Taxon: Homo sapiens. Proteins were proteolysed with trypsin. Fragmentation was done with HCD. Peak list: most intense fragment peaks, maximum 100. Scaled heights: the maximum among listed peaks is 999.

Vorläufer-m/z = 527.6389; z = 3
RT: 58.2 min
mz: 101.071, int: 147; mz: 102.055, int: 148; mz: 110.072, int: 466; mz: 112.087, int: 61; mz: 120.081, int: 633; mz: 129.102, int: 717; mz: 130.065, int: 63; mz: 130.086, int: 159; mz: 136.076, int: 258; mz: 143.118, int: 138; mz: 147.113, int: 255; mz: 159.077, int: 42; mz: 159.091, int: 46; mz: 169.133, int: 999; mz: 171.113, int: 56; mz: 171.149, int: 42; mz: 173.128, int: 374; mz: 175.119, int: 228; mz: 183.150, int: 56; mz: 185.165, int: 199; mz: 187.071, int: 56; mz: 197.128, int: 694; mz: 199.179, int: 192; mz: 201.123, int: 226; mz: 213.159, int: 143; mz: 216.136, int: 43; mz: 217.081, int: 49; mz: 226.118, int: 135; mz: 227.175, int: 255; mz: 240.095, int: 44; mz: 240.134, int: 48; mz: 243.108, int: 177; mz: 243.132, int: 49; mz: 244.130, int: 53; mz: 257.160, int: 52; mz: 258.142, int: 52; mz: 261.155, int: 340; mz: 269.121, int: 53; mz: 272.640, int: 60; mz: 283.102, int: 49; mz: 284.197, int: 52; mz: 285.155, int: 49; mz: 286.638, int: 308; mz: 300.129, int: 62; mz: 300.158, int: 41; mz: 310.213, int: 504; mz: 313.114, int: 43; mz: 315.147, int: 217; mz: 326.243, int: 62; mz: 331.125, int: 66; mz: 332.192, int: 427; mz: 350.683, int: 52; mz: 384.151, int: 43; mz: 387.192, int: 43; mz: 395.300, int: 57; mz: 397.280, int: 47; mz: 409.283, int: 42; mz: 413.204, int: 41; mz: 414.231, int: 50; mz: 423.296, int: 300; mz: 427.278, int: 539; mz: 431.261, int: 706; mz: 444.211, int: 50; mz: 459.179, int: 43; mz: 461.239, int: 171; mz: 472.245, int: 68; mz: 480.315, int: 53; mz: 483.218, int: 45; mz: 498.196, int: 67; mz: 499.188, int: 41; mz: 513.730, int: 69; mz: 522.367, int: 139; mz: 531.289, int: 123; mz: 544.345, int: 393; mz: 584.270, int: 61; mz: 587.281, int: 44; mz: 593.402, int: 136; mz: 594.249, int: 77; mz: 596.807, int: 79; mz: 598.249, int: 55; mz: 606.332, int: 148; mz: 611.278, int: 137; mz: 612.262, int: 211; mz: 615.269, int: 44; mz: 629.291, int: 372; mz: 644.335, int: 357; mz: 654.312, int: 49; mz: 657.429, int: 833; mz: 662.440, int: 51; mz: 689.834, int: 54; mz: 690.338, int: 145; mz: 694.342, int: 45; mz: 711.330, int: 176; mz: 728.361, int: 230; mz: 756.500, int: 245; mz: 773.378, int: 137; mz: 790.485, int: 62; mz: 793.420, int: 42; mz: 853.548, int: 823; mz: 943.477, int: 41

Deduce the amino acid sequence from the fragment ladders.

Neutral mass 1579.895 Da (precursor m/z 527.6389, 3+).

Stepping through the y ions from the C-terminus, beginning from water plus a proton (19.018):
y1 147.113: +128.095 = K
y2 261.155: +114.042 = N
y3 332.192: +71.037 = A
y4 431.261: +99.069 = V
y5 544.345: +113.084 = L/I
y6 657.429: +113.084 = L/I
y7 756.500: +99.071 = V
y8 853.548: +97.048 = P
The whole peptide (MH+) lies 727.35 above the last y ion, matching an unresolved gap

b series read N-terminus first; origin at a proton (1.007):
b2 201.123: +200.116 = a gap that could be L/I + S, or T + V
b4 444.211: +243.088 = a gap that could be D + Q, or E + N, or G + W
b6 629.291: +185.080 = a gap that could be A + N, or G + Q
b7 728.361: +99.070 = V

These singly charged ions give only part of the sequence: [200.116 Da][243.088 Da][185.080 Da]VPVLLVANK. L = Leu or Ile.

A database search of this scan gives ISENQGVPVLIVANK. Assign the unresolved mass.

200.116: IS, 200.116 by calculation
243.088: EN, 243.086 by calculation
185.080: QG, 185.080 by calculation
Total: 1579.893 Da calculated, 1579.895 Da from the precursor.

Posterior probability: 99%
Identified fragments:
Q immonium	101.071
E immonium	102.055
y1-H2O	129.102
y1-NH3	130.086
y1	147.113
a2	173.128
b2	201.123
y4++	216.136
y2-NH3	244.130
y2	261.155
internal IVA	284.197
internal QGV	285.155
internal NQG	300.129
internal PVL	310.213
internal SEN-H2O	313.114
internal VLI	326.243
internal SEN	331.125
y3	332.192
internal LIVA	397.280
internal VPVL	409.283
y4-NH3	414.231
internal PVLI	423.296
y8++	427.278
y4	431.261
b4	444.211
internal SENQ	459.179
internal PVLIV	522.367
y5	544.345
internal PVLIVA	593.402
b6-H2O	611.278
b6-NH3	612.262
b6	629.291
y6	657.429
b7-NH3	711.330
b7	728.361
y7	756.500
y8	853.548